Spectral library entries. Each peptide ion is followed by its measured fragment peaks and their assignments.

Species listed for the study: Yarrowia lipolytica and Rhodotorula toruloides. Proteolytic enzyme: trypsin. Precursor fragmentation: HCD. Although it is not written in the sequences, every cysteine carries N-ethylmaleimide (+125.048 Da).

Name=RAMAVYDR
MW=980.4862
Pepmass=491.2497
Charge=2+
idx m/e int assignment
1 110.070 19.8
2 112.086 6.0 immonium R-NH3
3 115.086 3.3
4 116.070 3.3
5 122.807 2.7
6 122.818 3.9
7 136.075 9.1 immonium Y
8 157.107 9.1 y1-H2O
9 158.091 9.0 y1-NH3
10 169.097 3.3
11 175.118 92.9 y1
12 178.316 4.6
13 183.123 4.1
14 209.102 2.8
15 209.138 5.3
16 211.117 5.5 b2-NH3
17 229.129 2.6
18 237.133 5.0
19 273.118 9.5 y2-NH3
20 279.097 3.9 int(YD)
21 320.134 10.6
22 321.137 11.2
23 338.145 10.0
24 339.148 10.5
25 380.193 3.7
26 389.698 10.3
27 390.198 18.0
28 390.698 38.7
29 413.197 2.7 y7^2
30 419.203 3.4
31 420.205 3.8
32 426.219 9.0
33 430.221 6.2 b4
34 431.213 2.7
35 436.181 7.7 y3-NH3
36 453.207 2.6 y3
37 461.726 7.9
38 462.228 21.9
39 470.239 4.4
40 473.221 5.2
41 481.733 75.3
42 482.736 100.0 precursor-NH3^2
43 501.297 4.5 a5
44 512.266 4.9 b5-NH3
45 529.290 23.9 b5
46 541.263 7.2
47 542.259 21.0
48 543.260 25.8
49 552.280 3.0 y4
50 623.314 5.7 y5
51 640.329 4.2
52 641.332 11.6
53 642.329 22.4
54 664.362 6.0 a6
55 692.355 16.2 b6
56 735.402 5.9
57 737.444 2.6
58 754.354 12.0 y6
59 779.390 2.7 a7
60 780.388 5.1
61 790.354 9.9 b7-NH3
62 807.381 95.7 b7
63 825.390 35.2 y7
64 922.444 25.2
Confidence: high, 99%

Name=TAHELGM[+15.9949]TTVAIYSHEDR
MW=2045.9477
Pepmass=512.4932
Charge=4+
idx m/e int assignment
1 110.071 23.3 immonium H
2 136.075 23.5 immonium Y
3 143.117 10.0 int(LG-CO)
4 145.097 11.5 a2
5 157.133 21.1
6 171.112 10.1 int(LG)
7 173.128 14.7 int(TV-CO)
8 175.118 16.9 y1
9 186.123 55.6
10 187.107 29.0
11 201.123 12.4 int(TV)
12 214.118 19.3
13 254.149 25.5 int(TVA-H2O)
14 272.160 13.8 int(TVA)
15 278.627 12.8 y4^2
16 322.144 12.2 y5^2
17 332.673 9.5
18 346.672 17.9
19 369.665 10.4 b7-H2O^2
20 382.208 11.2
21 403.675 38.8 y6^2
22 419.195 15.6 int(LGM[+15.9949]T)
23 420.190 10.4 b8-H2O^2
24 433.717 100.0
25 439.193 11.7 b4
26 456.717 13.1
27 460.217 34.8 y7^2
28 460.468 21.1
29 461.709 19.9
30 470.712 19.6 b9-H2O^2
31 491.992 13.0
32 494.640 12.8
33 495.735 79.2 y8^2
34 496.986 11.8
35 503.489 48.6
36 503.646 33.1
37 503.742 44.9
38 506.273 15.6
39 507.991 15.4 precursor-H2O^4
40 523.472 10.6
41 524.137 10.7
42 529.474 16.1
43 538.806 12.6
44 539.473 12.3
45 544.810 11.5
46 545.270 62.8 y9^2
47 556.248 22.7 y4
48 595.285 11.6
49 595.793 18.8 y10^2
50 609.299 33.8 b6
51 624.265 12.2
52 643.279 45.2 y5
53 646.314 19.6 y11^2
54 682.315 42.7
55 753.351 50.1
56 756.332 17.1 b7
57 769.374 13.6
58 806.341 86.4 y6
59 809.361 14.4
60 810.363 47.3
61 837.375 14.7
62 866.432 16.6
63 919.422 27.9 y7
64 990.461 27.4 y8
Confidence: high, 99%

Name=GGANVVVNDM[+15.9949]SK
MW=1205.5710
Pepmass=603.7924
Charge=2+
idx m/e int assignment
1 129.102 2.0 y1-H2O
2 141.066 4.9
3 158.092 1.3 a3
4 169.097 2.8
5 171.149 1.4 int(VV-CO)
6 175.119 2.3
7 178.324 2.3
8 186.087 14.0 b3
9 186.123 9.0 int(NV-CO)
10 199.144 1.6 int(VV)
11 214.118 4.7 int(NV)
12 234.145 2.1 y2
13 235.072 1.6
14 240.134 5.1
15 243.109 2.4 int(GAN)
16 255.108 7.5
17 283.104 4.8 b4-NH3
18 285.156 3.4 int(ANV)
19 300.130 16.9 b4
20 301.113 2.1
21 309.156 1.8
22 311.135 3.5
23 313.187 4.2 int(NVV)
24 317.182 1.7 y3-CH4SO
25 337.150 2.4
26 339.203 2.8
27 353.192 1.4
28 354.177 24.8
29 371.204 14.5 a5
30 377.110 1.7 int(NDM[+15.9949])
31 381.183 6.4 y3
32 382.172 23.3 b5-NH3
33 384.215 1.4
34 399.199 24.2 b5
35 408.224 2.2
36 432.207 2.8 y4-CH4SO
37 453.245 17.6
38 470.273 2.7 a6
39 481.240 8.9 b6-NH3
40 496.207 5.7 y4
41 498.269 6.9 b6
42 510.765 3.1
43 511.256 1.7 y9^2
44 546.252 8.6 y5-CH4SO
45 552.312 1.4
46 562.303 1.6
47 580.314 1.7 b7-NH3
48 592.242 1.4 y5-H2O
49 597.336 2.1 b7
50 610.251 22.5 y5
51 645.321 15.1 y6-CH4SO
52 691.307 1.5 y6-H2O
53 696.962 1.5
54 708.342 2.6
55 709.318 60.9 y6
56 744.389 29.6 y7-CH4SO
57 790.373 2.2 y7-H2O
58 808.386 100.0 y7
59 818.374 2.9
60 843.453 4.7 y8-CH4SO
61 907.453 16.8 y8
62 917.451 1.9
63 957.503 2.2 y9-CH4SO
64 1021.497 3.4 y9
Confidence: high, 99%

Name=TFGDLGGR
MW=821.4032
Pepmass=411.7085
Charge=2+
idx m/e int assignment
1 110.070 1.4
2 120.080 14.3 immonium F
3 158.093 3.1 y1-NH3
4 175.118 3.9 y1
5 176.106 4.5
6 177.101 5.1 int(FG-CO)
7 178.313 1.3
8 201.122 1.7
9 203.117 1.8
10 205.096 1.8 int(FG)
11 215.114 1.0 y2-NH3
12 221.128 96.6 a2
13 221.151 1.5
14 221.167 1.2
15 249.122 8.9 b2
16 272.135 3.9 y3-NH3
17 288.133 1.5 b3-H2O
18 289.161 8.9 y3
19 306.144 1.1 b3
20 320.123 2.8 int(FGD)
21 343.169 2.2
22 361.184 2.9 y7^2
23 380.691 1.6
24 385.218 2.3 y4-NH3
25 402.245 39.8 y4
26 402.704 1.6 precursor-H2O^2
27 403.234 1.2
28 510.339 1.1
29 517.273 9.1 y5
30 556.285 1.3 y6-H2O
31 557.267 2.3 y6-NH3
32 574.294 100.0 y6
33 721.363 11.6 y7
Confidence: high, 99%